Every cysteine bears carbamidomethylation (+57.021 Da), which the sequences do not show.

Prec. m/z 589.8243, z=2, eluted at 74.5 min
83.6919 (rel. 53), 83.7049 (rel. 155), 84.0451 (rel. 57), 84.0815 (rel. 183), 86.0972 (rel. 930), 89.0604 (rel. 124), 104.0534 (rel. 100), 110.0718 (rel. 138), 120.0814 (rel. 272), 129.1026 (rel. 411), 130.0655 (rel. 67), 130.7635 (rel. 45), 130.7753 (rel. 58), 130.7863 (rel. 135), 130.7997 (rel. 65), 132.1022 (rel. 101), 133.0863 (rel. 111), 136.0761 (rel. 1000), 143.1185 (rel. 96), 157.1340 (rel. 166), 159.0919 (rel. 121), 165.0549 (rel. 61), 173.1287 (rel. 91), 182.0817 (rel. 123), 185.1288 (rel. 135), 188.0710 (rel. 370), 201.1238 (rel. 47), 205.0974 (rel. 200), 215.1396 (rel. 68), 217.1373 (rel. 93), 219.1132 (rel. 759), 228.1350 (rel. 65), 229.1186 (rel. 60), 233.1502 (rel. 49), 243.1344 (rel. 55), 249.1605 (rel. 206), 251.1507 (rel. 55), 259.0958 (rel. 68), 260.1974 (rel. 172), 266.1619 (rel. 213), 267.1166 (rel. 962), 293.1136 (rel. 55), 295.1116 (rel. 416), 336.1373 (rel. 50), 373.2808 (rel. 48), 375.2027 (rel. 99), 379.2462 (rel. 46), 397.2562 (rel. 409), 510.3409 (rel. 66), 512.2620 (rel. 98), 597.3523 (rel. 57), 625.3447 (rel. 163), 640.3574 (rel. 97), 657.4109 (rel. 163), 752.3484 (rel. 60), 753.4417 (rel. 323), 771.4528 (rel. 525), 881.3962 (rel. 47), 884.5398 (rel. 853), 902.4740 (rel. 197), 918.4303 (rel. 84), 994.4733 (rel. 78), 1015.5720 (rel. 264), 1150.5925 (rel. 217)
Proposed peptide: YMINFIHKL [99%]
Calculated monoisotopic mass: 1177.6318 Da
Precursor error: +1.9 ppm
Explained intensity: 56%
Bond coverage: 8 of 8
Assignments: 84.0815 is Imm-K-NH3, 86.0972 is Imm-L/I, 104.0534 is Imm-M, 110.0718 is Imm-H, 120.0814 is Imm-F, 132.1022 is y1, 136.0761 is Imm-Y, 228.1350 is int. IN, 251.1507 is int. IH, 260.1974 is y2, 266.1619 is int. HK, 267.1166 is a2, 295.1116 is b2, 375.2027 is int. INF, 379.2462 is y3-H2O, 397.2562 is y3, 510.3409 is y4, 512.2620 is int. NFIH, 657.4109 is y5, 771.4528 is y6, 884.5398 is y7, 1015.5720 is y8

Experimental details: The material is from Homo sapiens. Take into account that no protease digestion was applied to these peptides. Run on Q Exactive HF.